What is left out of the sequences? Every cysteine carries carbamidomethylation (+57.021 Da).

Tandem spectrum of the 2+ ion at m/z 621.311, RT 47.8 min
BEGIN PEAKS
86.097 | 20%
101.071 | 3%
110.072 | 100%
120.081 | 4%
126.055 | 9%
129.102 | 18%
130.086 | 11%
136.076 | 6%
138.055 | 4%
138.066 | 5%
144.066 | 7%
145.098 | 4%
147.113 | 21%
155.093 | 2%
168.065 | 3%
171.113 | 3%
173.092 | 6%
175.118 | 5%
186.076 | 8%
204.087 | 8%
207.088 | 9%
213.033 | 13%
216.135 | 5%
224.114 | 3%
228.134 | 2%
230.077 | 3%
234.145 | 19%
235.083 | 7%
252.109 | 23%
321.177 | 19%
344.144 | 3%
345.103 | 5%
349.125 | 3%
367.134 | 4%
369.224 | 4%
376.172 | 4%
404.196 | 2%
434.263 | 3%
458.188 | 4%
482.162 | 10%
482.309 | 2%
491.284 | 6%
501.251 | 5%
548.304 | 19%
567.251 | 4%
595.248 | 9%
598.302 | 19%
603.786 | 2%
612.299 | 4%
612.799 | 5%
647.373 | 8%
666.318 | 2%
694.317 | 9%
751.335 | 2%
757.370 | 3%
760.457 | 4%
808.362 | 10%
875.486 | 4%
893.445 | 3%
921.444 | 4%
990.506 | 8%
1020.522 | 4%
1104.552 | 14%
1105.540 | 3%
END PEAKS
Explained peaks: {"147.11": "y1 +K", "234.15": "y2 +S", "321.18": "y3 +S", "434.26": "y4 +L", "491.28": "y5 +G", "548.30": "y6 +G", "647.37": "y7 +V", "760.46": "y8 +L", "875.49": "y9 +D", "990.51": "y10 +D", "1104.55": "y11 +N", "252.11": "b2 +HN", "367.13": "b3 +D", "482.16": "b4 +D", "595.25": "b5 +L", "694.32": "b6 +V", "751.34": "b7 +G", "376.17": "b7²⁺", "808.36": "b8 +G", "921.44": "b9 +L", "129.10": "y1-H2O", "130.09": "y1-NH3", "216.14": "y2-H2O", "235.08": "b2-NH3", "349.13": "b3-H2O", "224.11": "a2", "567.25": "a5", "666.32": "a6", "893.45": "a9", "612.30": "p-H2O²⁺", "612.80": "p-NH3²⁺", "171.11": "int GL", "228.13": "int GGL", "230.08": "int ND", "344.14": "int DDL", "345.10": "int NDD", "458.19": "int NDDL", "86.10": "imm(L/I)", "110.07": "imm(H)"}
Matches:
1) HNDDLVGGLSSK (almost certain, 99%)
Modified residues: none
Calculated monoisotopic mass: 1240.6048 Da
Matched intensity: 74%
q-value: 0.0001
Protein match: BET1 homolog (nbet-1, G5EEU1)
Protein positions: 21-32
Observed mass: 1240.607 Da
Residues whose order the peaks leave open: none

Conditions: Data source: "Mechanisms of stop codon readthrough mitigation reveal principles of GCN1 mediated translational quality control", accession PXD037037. The study covers Caenorhabditis elegans and Homo sapiens. Peptides were generated by digestion with trypsin. Which instrument and fragmentation? Q Exactive HF and HCD.